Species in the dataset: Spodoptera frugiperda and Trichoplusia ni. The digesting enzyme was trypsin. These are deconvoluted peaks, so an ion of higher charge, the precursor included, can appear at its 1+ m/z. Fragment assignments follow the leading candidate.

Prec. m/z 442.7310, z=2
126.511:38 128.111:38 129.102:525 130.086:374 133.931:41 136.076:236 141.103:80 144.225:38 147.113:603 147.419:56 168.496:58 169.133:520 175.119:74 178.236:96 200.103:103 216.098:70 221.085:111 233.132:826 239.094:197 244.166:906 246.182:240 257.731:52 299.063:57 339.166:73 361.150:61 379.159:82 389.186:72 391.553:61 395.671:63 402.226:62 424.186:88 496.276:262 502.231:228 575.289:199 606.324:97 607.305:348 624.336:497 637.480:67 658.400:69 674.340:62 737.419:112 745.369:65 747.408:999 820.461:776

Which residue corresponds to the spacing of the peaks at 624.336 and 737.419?
The difference is 113.083, which corresponds to leucine or isoleucine (L/I), residue mass 113.084.

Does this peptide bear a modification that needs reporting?
Yes - oxidation on M1.

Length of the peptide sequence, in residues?
Its length is 7 residues.

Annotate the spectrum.
y1 +K at 147.113, y2 +V at 246.182, y4 +SY at 496.276, y5 +Q at 624.336, y6 +I at 737.419, b3 +M[+15.9949]IQ at 389.186, y1-H2O at 129.102, y1-NH3 at 130.086, y5-H2O at 606.324, y5-NH3 at 607.305, a2 at 233.132, internal-QSY-H2O at 361.150, internal-QSY at 379.159, imm. Y at 136.076

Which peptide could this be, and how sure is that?
1. M[+15.9949]IQSYVK (99%)

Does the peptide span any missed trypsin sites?
No site was missed.

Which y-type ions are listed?
y1, y2, y4, y5 and y6.

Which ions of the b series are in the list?
b3.

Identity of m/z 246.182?
At m/z 246.182 the ion is y2, which denotes the last 2 residues (VK), charge 1+.